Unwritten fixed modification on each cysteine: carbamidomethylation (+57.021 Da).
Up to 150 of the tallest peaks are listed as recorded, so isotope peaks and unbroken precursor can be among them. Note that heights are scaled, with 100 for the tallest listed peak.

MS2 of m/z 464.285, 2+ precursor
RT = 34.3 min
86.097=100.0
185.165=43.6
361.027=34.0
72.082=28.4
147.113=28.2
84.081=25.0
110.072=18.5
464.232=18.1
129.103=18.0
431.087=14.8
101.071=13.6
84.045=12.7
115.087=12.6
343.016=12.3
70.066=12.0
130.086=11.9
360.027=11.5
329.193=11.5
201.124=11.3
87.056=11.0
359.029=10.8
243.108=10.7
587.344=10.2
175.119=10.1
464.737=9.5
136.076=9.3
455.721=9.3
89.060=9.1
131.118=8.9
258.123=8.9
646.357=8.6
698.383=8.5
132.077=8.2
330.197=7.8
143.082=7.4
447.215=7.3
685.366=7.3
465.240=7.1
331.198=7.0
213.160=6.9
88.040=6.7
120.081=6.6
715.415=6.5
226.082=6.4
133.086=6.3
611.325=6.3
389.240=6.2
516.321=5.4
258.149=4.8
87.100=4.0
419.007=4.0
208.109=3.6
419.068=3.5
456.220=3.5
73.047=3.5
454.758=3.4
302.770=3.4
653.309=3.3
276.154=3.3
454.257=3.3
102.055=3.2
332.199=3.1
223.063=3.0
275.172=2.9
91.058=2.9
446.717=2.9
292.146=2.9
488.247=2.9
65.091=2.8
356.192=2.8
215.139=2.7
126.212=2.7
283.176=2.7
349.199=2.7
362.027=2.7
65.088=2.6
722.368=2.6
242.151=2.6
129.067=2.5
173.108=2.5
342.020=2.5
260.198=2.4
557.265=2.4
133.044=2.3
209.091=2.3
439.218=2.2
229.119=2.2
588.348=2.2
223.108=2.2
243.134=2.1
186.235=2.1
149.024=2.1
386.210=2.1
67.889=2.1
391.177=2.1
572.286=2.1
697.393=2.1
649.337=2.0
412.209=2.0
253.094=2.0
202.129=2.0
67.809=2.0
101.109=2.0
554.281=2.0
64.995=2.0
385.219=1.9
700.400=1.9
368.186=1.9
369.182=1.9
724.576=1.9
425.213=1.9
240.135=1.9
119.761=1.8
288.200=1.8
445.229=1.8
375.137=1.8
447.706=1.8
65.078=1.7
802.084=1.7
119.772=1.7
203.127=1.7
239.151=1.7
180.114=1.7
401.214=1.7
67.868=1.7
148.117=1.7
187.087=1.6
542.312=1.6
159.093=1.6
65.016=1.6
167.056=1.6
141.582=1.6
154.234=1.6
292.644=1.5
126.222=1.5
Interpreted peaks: y1 at 147.113, y2 at 275.172, y4 at 516.321, y5 at 587.344, y6 at 715.415, b2 at 213.160, y1-H2O at 129.103, y1-NH3 at 130.086, y2-NH3 at 258.149, y3-H2O at 385.219, y3-NH3 at 386.210, y6-NH3 at 698.383, a2 at 185.165, imm. V at 72.082, imm. Q-NH3 at 84.045, imm. K-NH3 at 84.081, imm. L/I at 86.097, imm. Q at 101.071, imm. K at 101.109, imm. L/I M+1 at 87.100, y1 M+1 at 148.117, y5 M+1 at 588.348
Plausible peptides:
1. VIQALQQK (95%)
Chemical formula: C41H74N12O12 | Calculated monoisotopic mass: 926.5549 Da | Backbone bonds with an ion: 5 of 7 | Precursor neutral mass: 926.555 Da | Residues the ladder does not order: V1-I2, L5-Q6

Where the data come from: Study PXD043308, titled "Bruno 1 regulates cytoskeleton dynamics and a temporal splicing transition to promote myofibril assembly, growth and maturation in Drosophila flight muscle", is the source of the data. Taxon: Drosophila melanogaster. Sample details: material: flight muscle. Enzyme: trypsin. Mass spectrometer: Q Exactive HF. Fragmentation method: HCD.